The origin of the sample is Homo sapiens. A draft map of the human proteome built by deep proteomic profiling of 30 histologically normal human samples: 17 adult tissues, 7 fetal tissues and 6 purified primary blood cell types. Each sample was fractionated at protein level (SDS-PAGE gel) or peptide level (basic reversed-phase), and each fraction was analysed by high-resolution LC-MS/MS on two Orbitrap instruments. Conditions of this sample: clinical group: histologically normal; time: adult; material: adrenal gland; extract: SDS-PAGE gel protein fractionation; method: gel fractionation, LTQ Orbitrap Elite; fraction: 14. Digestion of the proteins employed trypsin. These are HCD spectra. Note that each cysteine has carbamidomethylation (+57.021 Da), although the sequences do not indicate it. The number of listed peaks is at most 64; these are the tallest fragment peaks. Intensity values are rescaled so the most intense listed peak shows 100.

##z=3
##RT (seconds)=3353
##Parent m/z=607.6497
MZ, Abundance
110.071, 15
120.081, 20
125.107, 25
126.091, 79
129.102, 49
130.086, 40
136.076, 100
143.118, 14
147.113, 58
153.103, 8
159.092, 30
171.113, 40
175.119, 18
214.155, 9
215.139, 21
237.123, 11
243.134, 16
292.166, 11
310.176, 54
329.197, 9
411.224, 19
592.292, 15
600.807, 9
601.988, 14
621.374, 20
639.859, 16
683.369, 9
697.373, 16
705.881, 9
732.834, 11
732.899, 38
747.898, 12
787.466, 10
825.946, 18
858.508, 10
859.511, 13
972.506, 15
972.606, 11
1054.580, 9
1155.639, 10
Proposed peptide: [Acetyl]-KWADFAGRPEPLTYK
Probability: 90%
Molecular formula: C86H125N21O23 | Error: +0.9 ppm | Matched intensity: 51% | Bonds covered: 4 of 14 | Organism: Homo sapiens
Peaks accounted for:
imm(Y)	136.076
y1	147.113
y2	310.176
y1-H2O	129.102
y1-NH3	130.086
b1	171.113
imm(W)	159.092
internal LT	215.139
imm(F)	120.081
y3	411.224
a1	143.118
y2-H2O	292.166
a2	329.197